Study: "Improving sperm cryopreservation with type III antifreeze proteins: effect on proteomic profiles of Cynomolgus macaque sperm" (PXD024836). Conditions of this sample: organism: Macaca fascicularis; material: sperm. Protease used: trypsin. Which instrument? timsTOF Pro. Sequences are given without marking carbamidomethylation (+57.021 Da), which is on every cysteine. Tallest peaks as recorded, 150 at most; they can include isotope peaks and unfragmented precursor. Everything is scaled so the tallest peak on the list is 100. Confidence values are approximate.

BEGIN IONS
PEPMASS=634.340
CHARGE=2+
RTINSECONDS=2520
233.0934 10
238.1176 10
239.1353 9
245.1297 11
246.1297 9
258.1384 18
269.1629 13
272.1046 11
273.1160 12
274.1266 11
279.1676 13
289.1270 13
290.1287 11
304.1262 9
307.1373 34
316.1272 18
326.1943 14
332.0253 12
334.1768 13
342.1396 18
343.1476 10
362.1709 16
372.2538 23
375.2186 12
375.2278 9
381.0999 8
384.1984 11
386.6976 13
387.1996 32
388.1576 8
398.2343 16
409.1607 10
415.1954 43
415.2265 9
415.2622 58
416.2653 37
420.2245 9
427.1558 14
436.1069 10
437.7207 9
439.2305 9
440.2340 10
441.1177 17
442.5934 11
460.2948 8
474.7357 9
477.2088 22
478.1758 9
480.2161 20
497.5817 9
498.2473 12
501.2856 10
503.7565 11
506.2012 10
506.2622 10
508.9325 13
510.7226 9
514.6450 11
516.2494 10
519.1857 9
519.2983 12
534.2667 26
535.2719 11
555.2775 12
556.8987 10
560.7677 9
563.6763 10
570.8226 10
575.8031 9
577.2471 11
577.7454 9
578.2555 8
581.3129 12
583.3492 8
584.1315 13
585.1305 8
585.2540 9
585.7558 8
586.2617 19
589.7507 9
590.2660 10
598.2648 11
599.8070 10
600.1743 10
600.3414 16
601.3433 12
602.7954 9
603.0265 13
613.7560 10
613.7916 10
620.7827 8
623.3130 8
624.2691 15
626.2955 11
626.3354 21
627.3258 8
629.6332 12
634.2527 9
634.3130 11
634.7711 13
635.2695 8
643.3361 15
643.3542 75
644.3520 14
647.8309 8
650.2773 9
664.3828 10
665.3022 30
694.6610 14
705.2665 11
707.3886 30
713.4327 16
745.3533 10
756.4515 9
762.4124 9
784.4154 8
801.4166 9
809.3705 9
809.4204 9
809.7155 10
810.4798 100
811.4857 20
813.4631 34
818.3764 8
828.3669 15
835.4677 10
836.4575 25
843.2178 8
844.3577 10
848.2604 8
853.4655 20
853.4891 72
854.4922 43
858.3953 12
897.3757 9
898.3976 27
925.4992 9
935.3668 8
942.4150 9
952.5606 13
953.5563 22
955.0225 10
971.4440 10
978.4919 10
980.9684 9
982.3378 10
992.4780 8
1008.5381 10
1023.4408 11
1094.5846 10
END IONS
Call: SPMVPLPMPK[+43.0058]K, 40%
Neutral mass: 1266.665 Da
Fragment ions: 643.3542 = y5+; 853.4891 = y7+; 415.2622 = y3+; 415.1954 = b4+; 854.4922 = y7+ isotope; 387.1996 = a4+; 707.3886 = int PLPMPK[+43.0058]; 836.4575 = y7-NH3+; 626.3354 = y5-NH3+; 316.1272 = b3+; 398.2343 = y3-NH3+; 644.3520 = y5+ isotope; 952.5606 = y8+; 439.2305 = int PLPM